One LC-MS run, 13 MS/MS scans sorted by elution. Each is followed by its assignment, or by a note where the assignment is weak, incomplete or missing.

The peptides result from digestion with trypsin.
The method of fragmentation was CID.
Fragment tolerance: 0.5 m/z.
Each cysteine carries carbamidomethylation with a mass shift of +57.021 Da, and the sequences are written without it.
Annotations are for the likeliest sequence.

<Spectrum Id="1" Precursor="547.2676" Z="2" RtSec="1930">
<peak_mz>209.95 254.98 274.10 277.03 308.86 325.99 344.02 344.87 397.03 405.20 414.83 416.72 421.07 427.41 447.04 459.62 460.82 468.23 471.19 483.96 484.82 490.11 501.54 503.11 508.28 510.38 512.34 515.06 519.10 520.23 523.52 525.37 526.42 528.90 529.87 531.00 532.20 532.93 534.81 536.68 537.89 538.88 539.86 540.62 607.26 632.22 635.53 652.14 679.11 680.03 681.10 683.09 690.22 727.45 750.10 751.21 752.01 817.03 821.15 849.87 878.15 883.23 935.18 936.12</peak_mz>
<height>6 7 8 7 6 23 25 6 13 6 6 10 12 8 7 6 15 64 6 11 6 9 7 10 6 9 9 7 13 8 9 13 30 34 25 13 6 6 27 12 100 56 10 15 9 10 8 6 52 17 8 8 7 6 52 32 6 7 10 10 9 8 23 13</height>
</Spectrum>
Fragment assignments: y2 (274.10), y3 (421.07), y5 (679.11), y6 (750.10), y7 (821.15), y8 (878.15), y9 (935.18), y9^2+ (468.23), b5 (344.02), b6 (414.83), b4-18 (254.98), b5-18 (325.99), b6-18 (397.03), prec-18^2+ (537.89), y5 13C (680.03), y6 13C (751.21), y9 13C (936.12)
Proposed sequence: SAGGAAEEFVR [0.95]
Formula: C46H72N14O17; Share of listed intensity explained: 47%

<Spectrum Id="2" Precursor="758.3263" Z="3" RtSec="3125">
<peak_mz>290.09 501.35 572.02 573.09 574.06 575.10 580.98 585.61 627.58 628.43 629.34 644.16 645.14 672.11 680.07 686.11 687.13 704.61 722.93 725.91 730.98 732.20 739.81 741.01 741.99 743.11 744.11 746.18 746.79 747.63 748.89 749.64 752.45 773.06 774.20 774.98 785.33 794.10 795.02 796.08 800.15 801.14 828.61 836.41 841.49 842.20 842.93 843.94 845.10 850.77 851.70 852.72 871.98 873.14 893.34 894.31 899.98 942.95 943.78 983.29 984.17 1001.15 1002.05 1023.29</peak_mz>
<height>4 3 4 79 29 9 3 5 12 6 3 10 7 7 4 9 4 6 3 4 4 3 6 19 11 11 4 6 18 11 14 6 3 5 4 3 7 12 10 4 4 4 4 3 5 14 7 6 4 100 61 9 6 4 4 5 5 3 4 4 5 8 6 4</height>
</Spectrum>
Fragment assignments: y5 (573.09), y6 (686.11), y7 (800.15), y9 (1001.15), b13^2+ (794.10), b14^2+ (850.77), b10-18^2+ (627.58), y5 13C (574.06), y6 13C (687.13), y9 13C (1002.05)
Proposed sequence: ECQCFAM[Oxidation]ESISNNIPSVDR [0.90]
Formula: C91H145N27O35S3; Share of listed intensity explained: 40%

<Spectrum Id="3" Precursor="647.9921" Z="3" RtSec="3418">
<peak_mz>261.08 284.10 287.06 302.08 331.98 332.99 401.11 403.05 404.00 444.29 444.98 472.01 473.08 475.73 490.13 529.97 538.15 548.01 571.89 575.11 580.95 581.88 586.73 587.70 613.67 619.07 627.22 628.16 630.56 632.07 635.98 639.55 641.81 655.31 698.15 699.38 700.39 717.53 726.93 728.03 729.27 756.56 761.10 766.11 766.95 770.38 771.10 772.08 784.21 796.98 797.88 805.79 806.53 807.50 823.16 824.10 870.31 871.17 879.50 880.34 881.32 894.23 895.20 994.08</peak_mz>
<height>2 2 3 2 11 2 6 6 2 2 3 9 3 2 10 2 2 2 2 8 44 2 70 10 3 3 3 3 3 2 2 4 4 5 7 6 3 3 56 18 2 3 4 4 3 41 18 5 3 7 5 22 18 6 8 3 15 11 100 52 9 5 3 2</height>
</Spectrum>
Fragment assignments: y12^2+ (698.15), y13^2+ (726.93), y14^2+ (770.38), y16^2+ (879.50), y16^3+ (586.73), b4 (403.05), b5 (490.13), y16-18^2+ (870.31), b5-18 (472.01), y3 or b3 (331.98), y15^2+ or b15^2+ (805.79), b4 13C (404.00), b5-18 13C (473.08)
Proposed sequence: AIFASGSPFDPVEYEGKK [0.90]
Formula: C90H132N20O28; Share of listed intensity explained: 51%

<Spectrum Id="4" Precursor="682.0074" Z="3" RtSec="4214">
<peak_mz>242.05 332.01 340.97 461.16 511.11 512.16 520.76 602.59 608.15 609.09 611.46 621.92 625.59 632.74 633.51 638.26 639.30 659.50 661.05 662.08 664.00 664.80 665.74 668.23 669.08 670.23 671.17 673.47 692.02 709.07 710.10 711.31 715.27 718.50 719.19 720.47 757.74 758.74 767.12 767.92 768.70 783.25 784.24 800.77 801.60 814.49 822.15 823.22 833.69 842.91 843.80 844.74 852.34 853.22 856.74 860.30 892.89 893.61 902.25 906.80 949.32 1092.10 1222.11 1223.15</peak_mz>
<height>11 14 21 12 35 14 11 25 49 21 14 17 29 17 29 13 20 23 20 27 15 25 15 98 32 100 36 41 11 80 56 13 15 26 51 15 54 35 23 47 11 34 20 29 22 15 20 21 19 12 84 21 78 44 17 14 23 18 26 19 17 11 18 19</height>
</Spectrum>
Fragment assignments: y3 (332.01), y4 (461.16), y5 (608.15), y6 (709.07), y7 (822.15), y9^2+ (520.76), y11^2+ (621.92), y13^2+ (767.12), y15^2+ (852.34), y16^2+ (902.25), b3 (242.05), b4 (340.97), b6 (511.11), b13^2+ (668.23), b14^2+ (719.19), b16^2+ (856.74), b12-18^2+ (602.59), b15-18^2+ (783.25), b18^2+ or y17-18^2+ (949.32), b6 13C (512.16), y5 13C (609.09)
Proposed sequence: GALVGLYQDSSMLTFEGQK [0.99]
Formula: C90H142N22O30S; Share of listed intensity explained: 37%

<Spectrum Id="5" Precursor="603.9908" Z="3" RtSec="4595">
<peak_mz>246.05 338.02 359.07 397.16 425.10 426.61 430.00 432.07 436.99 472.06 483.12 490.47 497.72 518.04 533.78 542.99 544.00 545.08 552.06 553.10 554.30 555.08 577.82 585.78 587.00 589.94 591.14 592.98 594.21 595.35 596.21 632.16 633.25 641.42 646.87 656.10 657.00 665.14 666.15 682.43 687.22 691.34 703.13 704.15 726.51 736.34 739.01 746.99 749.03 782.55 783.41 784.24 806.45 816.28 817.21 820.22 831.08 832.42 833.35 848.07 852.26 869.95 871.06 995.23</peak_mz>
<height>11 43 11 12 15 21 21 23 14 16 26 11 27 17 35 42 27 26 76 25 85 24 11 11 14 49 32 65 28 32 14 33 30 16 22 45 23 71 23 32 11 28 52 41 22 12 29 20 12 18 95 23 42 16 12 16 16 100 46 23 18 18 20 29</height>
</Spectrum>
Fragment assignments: y2 (246.05), y5 (632.16), y6 (703.13), y8^2+ (490.47), y15^2+ (806.45), b7 (687.22), b10^2+ (497.72), b11^2+ (554.30), b12^2+ (589.94), b16^2+ (832.42), b3 or y3 (359.07), y14^2+ or b14^2+ (726.51)
Proposed sequence: VVCVTGASGYIASWLVK [0.90]
Formula: C83H132N20O23S; Share of listed intensity explained: 24%

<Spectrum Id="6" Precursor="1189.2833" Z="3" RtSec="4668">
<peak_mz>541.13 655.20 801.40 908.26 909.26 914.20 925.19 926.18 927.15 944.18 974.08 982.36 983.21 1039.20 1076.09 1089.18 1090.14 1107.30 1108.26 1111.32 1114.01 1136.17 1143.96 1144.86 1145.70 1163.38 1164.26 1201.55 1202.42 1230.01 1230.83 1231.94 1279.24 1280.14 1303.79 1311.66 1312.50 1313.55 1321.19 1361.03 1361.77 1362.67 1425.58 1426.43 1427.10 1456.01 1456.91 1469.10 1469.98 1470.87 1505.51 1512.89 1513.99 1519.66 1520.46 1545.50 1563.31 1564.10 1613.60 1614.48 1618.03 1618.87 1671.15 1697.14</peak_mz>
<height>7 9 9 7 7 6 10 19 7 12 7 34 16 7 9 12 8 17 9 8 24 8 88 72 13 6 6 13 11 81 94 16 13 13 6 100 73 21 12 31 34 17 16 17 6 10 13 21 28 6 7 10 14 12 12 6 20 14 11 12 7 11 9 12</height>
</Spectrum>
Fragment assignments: y5 (541.13), y6 (655.20), y16^2+ (914.20), y17^2+ (982.36), y18^2+ (1039.20), y20^2+ (1143.96), y21^2+ (1201.55), y22^2+ (1230.01), y23^2+ (1311.66), y24^2+ (1361.03), y25^2+ (1425.58), y26^2+ (1469.10), y27^2+ (1519.66), y28^2+ (1563.31), y29^2+ (1613.60), y30^3+ (1114.01), b23^2+ (1321.19), y14^2+ or y21^3+ (801.40)
Proposed sequence: ILLTSTSEVYGDPLIHPQPETYWGNVNPIGVR [0.99]
Formula: C163H249N41O49; Share of listed intensity explained: 40%

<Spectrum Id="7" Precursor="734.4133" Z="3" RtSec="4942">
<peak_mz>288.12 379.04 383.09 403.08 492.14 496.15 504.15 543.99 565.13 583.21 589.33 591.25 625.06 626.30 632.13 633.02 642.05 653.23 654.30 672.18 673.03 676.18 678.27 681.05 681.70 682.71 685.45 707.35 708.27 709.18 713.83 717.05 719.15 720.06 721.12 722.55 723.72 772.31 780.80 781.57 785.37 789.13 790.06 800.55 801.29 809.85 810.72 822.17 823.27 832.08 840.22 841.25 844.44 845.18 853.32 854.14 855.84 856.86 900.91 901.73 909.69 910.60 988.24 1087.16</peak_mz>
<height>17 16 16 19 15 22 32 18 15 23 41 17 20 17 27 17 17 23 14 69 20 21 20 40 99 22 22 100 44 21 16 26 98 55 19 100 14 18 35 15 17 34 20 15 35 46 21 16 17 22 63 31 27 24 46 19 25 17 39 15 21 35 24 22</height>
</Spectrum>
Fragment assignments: -
Proposed sequence: no peptide assigned

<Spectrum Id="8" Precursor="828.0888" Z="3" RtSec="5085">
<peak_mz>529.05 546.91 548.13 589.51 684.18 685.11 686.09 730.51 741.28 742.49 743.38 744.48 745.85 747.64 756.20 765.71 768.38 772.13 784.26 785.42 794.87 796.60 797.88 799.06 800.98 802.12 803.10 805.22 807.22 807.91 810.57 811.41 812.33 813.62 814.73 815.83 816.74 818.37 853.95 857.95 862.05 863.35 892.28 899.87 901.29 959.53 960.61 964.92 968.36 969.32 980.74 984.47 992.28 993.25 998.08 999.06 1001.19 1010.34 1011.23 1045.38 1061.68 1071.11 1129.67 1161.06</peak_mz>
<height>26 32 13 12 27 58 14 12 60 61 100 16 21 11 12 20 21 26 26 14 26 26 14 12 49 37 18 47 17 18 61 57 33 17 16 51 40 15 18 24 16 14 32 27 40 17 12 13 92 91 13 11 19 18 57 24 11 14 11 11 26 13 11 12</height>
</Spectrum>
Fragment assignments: y6 (684.18), y7 (741.28), y13^2+ (743.38), y18^2+ (968.36), b5 (546.91), b10 (998.08), b17^2+ (899.87), b20^2+ (1061.68), b5-18 (529.05), b10 13C (999.06)
Proposed sequence: DGTCLPGTPVPPIYCIGPLIADR [0.60]

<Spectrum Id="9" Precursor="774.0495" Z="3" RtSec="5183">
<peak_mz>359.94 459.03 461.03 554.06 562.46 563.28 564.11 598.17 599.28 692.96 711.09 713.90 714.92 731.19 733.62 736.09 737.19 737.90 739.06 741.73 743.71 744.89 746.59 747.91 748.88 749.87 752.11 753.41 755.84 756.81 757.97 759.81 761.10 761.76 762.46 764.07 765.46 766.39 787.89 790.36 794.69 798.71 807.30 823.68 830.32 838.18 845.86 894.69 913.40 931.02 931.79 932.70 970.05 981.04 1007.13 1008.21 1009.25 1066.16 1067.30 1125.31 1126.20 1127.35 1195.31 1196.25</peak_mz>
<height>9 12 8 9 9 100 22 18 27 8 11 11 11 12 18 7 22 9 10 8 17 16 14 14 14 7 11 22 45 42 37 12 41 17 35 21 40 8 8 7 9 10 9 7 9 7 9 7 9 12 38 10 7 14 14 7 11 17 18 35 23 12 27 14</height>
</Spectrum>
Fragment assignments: y5 (461.03), y11 (1125.31), y11^2+ (563.28), y14^2+ (713.90), y18^2+ (931.79), y19^2+ (981.04), y20^2+ (1009.25), y21^2+ (1066.16), b3 (359.94), b4 (459.03), b7 (807.30), b11 (1195.31), b11^2+ (598.17), b14^2+ (759.81), b7-17 (790.36), y11 13C (1126.20), b11 13C (1196.25)
Proposed sequence: [Acetyl]-M[Oxidation]LGVFNSSMVAPPEELVAAGSR [0.90]
Formula: C100H162N26O33S2; Share of listed intensity explained: 33%

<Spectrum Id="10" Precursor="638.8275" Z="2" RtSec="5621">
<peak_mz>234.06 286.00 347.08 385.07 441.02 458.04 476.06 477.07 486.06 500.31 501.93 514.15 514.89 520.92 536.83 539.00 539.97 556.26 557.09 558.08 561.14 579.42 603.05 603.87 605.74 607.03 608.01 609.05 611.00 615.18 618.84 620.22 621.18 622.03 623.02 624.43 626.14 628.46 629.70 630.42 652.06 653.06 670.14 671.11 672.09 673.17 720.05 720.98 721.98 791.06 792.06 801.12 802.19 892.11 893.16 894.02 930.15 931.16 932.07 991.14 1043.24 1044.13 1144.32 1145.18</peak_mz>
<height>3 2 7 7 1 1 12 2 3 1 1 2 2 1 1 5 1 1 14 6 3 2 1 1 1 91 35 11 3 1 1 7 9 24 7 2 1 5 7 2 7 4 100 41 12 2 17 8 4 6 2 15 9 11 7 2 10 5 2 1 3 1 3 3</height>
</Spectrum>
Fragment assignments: y2 (234.06), y3 (347.08), y4 (476.06), y5 (607.03), y6 (720.05), y7 (791.06), y8 (892.11), b3 (286.00), b4 (385.07), b5 (486.06), b6 (557.09), b7 (670.14), b8 (801.12), b9 (930.15), b10 (1043.24), b11 (1144.32), b6-18 (539.00), b7-18 (652.06), prec-18^2+ (629.70), y4 13C (477.07), b6-18 13C (539.97), b6 13C (558.08), y5 13C (608.01), b7-18 13C (653.06), b7 13C (671.11), y6 13C (720.98), y7 13C (792.06), b8 13C (802.19), y8 13C (893.16), b9 13C (931.16), b10 13C (1044.13)
Proposed sequence: GDIVTAIMELTN [0.99]
Formula: C54H93N13O20S; Share of listed intensity explained: 79%

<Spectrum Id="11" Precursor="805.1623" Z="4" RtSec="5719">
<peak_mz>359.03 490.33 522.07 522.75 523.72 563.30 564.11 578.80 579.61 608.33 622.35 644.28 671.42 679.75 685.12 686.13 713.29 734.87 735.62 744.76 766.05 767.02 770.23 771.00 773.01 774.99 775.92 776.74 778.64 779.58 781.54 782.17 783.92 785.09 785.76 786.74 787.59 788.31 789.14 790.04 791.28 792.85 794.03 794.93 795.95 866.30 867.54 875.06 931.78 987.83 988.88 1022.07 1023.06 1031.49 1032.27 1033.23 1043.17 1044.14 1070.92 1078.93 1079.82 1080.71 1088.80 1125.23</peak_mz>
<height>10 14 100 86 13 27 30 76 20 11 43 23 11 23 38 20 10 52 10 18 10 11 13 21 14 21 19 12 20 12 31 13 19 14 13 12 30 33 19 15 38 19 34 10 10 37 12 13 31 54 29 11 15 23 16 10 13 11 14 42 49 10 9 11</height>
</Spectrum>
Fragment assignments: y7 (685.12), y12^2+ (578.80), y13^2+ (622.35), y15^2+ (735.62), y16^2+ (792.85), b16^2+ (875.06), b17^2+ (931.78), b18^2+ (987.83), b19^2+ (1031.49), y17^2+ or b16-18^2+ (866.30), y7 13C (686.13)
Proposed sequence: LVADSLINDCAQSVFDLISLPGGM[Oxidation]PGAATLR [0.90]
Formula: C139H229N37O46S2; Share of listed intensity explained: 24%

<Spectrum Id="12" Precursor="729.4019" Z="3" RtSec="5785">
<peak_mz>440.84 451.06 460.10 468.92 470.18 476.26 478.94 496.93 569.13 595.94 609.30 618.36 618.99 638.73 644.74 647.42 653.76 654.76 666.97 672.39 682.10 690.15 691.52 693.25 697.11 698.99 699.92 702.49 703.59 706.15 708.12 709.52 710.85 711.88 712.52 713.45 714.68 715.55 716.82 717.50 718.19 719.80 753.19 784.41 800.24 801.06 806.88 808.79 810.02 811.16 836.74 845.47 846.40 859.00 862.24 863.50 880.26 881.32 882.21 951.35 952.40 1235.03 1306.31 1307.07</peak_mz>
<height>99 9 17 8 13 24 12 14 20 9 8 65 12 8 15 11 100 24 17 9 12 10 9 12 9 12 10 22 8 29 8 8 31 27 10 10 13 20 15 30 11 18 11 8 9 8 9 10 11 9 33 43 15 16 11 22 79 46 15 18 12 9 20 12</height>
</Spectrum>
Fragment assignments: y4 (470.18), y5 (569.13), y6 (682.10), y8 (880.26), y8^2+ (440.84), y9 (951.35), y9^2+ (476.26), y12^2+ (647.42), y15^2+ (845.47), b4 (496.93), b10^2+ (618.36), b11 (1306.31), b11^2+ (653.76), b15^2+ (859.00), b4-18 (478.94), b11-18^2+ (644.74), a4 (468.92), y8 13C (881.32), y9 13C (952.40)
Proposed sequence: EGFYPWIDQVAPTLVPLLK [0.90]
Formula: C107H160N22O27; Share of listed intensity explained: 50%

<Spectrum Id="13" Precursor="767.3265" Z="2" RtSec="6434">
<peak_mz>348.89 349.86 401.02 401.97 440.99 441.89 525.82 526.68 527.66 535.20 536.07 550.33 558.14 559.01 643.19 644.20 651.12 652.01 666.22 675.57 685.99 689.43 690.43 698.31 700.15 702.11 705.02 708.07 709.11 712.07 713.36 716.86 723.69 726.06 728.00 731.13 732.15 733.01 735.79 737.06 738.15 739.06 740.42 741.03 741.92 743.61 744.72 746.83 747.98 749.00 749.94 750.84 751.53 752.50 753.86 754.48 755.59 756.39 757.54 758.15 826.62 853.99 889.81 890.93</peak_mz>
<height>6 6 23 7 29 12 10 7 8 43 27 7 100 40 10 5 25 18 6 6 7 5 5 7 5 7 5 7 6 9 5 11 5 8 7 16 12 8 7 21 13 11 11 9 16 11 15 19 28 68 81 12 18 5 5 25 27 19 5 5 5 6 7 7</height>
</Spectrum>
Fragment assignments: -
Proposed sequence: no peptide assigned